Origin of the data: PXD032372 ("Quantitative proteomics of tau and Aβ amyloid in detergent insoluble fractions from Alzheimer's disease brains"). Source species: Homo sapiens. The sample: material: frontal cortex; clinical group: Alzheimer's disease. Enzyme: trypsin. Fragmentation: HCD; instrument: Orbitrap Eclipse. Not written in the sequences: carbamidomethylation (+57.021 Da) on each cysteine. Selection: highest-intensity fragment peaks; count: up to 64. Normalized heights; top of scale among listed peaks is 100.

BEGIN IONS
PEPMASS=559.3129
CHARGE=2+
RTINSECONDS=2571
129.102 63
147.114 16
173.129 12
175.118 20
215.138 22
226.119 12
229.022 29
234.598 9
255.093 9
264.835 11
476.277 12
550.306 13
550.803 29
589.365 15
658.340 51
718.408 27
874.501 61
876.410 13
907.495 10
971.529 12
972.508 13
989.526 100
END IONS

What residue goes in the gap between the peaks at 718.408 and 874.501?
They sit 156.093 apart, and that matches arginine (R) (residue mass 156.101).

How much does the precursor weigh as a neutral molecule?
1116.611 Da. Working: subtract the proton mass 1.00728 from the m/z, then multiply by 2.

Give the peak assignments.
y1 147.114, y4 476.277, y6 718.408, y7 874.501, y8 989.526, b8 971.529, y1-H2O 129.102, y8-NH3 972.508, b2-H2O 226.119, parent-H2O^2 550.306, parent-NH3^2 550.803

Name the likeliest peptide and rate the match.
  KDRIESLEK 0.99

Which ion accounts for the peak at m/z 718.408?
That peak, m/z 718.408, is y6: the last 6 residues (IESLEK), charge 1+.

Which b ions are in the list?
b8.

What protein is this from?
Cell division cycle 5-like protein (CDC5L, Q99459), residues 686 to 694.

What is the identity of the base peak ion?
The peak at m/z 989.526 belongs to y8, i.e. the last 8 residues (DRIESLEK), charge 1+.